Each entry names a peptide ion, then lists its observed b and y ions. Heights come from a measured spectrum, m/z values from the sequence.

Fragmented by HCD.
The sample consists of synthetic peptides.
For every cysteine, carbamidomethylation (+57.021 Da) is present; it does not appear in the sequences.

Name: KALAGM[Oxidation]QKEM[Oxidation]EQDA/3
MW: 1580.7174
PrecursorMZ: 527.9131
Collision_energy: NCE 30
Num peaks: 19
200.1394 8 b2
205.0819 88 y2
294.6623 20 b6(2+)
313.2234 16 b3
333.1405 7 y3
358.6916 4 b7(2+)
384.2605 20 b4
422.7391 6 b8(2+)
441.2820 31 b5
487.2604 13 b9(2+)
560.7781 47 b10(2+)
588.3174 17 b6
625.2994 55 b11(2+)
689.3287 45 b12(2+)
716.3760 14 b7
746.8422 100 b13(2+)
844.4709 3 b8
866.3560 4 y7
973.5135 3 b9

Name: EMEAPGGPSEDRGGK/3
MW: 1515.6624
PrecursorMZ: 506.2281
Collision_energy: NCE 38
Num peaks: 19
147.1128 20 y1
204.1343 3 y2
261.0904 14 b2
261.1557 6 y3
390.1329 3 b3
417.2568 19 y4
423.2092 34 y8(2+)
451.7200 33 y9(2+)
480.2307 34 y10(2+)
528.7571 92 y11(2+)
532.2838 22 y5
564.2756 7 y12(2+)
628.7642 2 b12(2+)
661.3264 17 y6
748.3584 34 y7
845.4112 36 y8
902.4326 38 y9
959.4541 100 y10
1056.5068 9 y11

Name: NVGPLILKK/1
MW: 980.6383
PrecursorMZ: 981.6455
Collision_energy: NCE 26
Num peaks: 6
388.2918 53 y3
481.2769 75 b5
594.3610 95 b6
707.4450 95 b7
711.5127 53 y6
768.5342 100 y7

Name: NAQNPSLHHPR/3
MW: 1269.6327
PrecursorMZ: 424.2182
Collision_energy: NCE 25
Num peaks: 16
175.1190 12 y1
186.0873 35 b2
272.1717 33 y2
273.6484 5 y4(2+)
314.1459 16 b3
373.7065 10 y6(2+)
409.2306 19 y3
422.2328 100 y7(2+)
479.2543 84 y8(2+)
543.2836 84 y9(2+)
546.2896 20 y4
548.7678 5 b10(2+)
578.8021 42 y10(2+)
659.3736 9 y5
746.4056 6 y6
843.4584 30 y7

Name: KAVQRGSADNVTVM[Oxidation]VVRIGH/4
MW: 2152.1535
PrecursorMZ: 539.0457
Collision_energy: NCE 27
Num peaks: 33
156.0768 75 y1
200.1394 8 b2
213.0982 17 y2
291.1795 6 y5(2+)
299.2078 4 b3
326.1823 14 y3
340.7137 10 y6(2+)
409.8862 16 b12(3+)
414.2314 54 y7(2+)
414.2325 54 y11(3+)
457.2462 29 b9(2+)
463.7657 49 y8(2+)
482.2834 25 y4
491.9208 18 b14(3+)
514.2676 98 b10(2+)
524.2717 9 y15(3+)
563.8018 96 b11(2+)
581.3518 59 y5
610.0001 22 b17(3+)
614.3256 86 b12(2+)
618.9916 16 y17(3+)
620.8452 8 y11(2+)
647.6948 8 b18(3+)
652.0144 53 y18(3+)
663.8599 47 b13(2+)
666.7020 52 b19(3+)
675.6935 100 y19(3+)
680.4202 58 y6
737.3776 24 b14(2+)
786.9117 6 b15(2+)
827.4556 70 y7
926.5240 15 y8
1027.5717 6 y9

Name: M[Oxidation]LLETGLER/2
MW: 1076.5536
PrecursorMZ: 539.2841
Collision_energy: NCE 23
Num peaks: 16
175.1190 4 y1
261.1267 58 b2
304.1616 4 y2
374.2108 52 b3
409.2243 4 y7(2+)
417.2456 3 y3
474.2671 21 y4
503.2534 17 b4
575.3148 43 y5
604.3011 6 b5
661.3225 2 b6
704.3574 80 y6
774.4066 2 b7
817.4414 100 y7
903.4492 2 b8
930.5255 7 y8

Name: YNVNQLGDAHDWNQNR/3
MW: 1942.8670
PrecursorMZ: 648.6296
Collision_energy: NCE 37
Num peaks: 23
175.1190 16 y1
278.1135 100 b2
289.1619 11 y2
377.1819 7 b3
417.2205 10 y3
485.2179 31 y7(2+)
491.2249 5 b4
520.7365 19 y8(2+)
531.2634 26 y4
578.2499 8 y9(2+)
606.7607 25 y10(2+)
619.2834 2 b5
663.3027 24 y11(2+)
717.3427 75 y5
727.3320 3 y12(2+)
784.3535 9 y13(2+)
832.3696 70 y6
890.9091 2 y15(2+)
969.4285 31 y7
1040.4657 30 y8
1155.4926 9 y9
1212.5140 47 y10
1325.5981 16 y11

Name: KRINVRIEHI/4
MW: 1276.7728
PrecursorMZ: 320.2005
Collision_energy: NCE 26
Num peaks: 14
132.1019 26 y1
269.1608 5 y2
331.8662 5 y8(3+)
334.1979 4 y5(2+)
337.2137 2 b8(3+)
382.9000 6 b9(3+)
383.7321 11 y6(2+)
383.8999 34 y9(3+)
398.2034 2 y3
440.7536 12 y7(2+)
497.2956 100 y8(2+)
505.3169 53 b8(2+)
511.2875 2 y4
880.4999 2 y7